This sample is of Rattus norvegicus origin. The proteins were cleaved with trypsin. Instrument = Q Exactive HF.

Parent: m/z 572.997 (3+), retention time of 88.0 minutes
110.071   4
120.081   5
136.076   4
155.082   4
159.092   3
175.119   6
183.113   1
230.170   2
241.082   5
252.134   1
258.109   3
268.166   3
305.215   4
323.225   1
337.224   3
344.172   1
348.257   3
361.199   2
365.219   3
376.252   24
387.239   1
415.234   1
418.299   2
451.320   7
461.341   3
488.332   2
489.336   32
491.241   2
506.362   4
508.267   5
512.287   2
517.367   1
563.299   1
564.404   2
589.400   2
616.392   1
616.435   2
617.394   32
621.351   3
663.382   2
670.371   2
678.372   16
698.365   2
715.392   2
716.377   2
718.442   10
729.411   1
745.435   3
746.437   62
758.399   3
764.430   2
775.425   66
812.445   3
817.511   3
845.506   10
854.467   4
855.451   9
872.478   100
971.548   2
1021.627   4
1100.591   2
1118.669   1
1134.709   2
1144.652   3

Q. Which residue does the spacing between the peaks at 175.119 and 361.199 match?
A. The interval measures 186.080 and matches tryptophan (W), residue mass 186.079.

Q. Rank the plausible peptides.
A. [TMTpro]-AIQEVPPGIFWR
Certainty: 99%

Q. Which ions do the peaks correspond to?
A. immonium F at 120.081, internal PG at 155.082, immonium W at 159.092, y1 at 175.119, internal PPG at 252.134, internal QE at 258.109, internal PGI at 268.166, intact tag at 305.215, y2-NH3 at 344.172, a1 at 348.257, y2 at 361.199, internal PPGI at 365.219, b1 at 376.252, internal PGIF at 415.234, a2 at 461.341, b2 at 489.336, y3-NH3 at 491.241, y3 at 508.267, internal PPGIF at 512.287, a3 at 589.400, b3 at 617.394, y4 at 621.351, y5 at 678.372, internal PPGIFW at 698.365, a4 at 718.442, b4-NH3 at 729.411, b4 at 746.437, y6-NH3 at 758.399, y6 at 775.425, a5 at 817.511, b5 at 845.506, y7-NH3 at 855.451, y7 at 872.478, y8 at 971.548, y9 at 1100.591

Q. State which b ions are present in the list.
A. b1, b2, b3, b4 and b5.

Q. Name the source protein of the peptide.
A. Teneurin transmembrane protein 3 (Tenm3, A0ABK0M886), residues 393 to 404.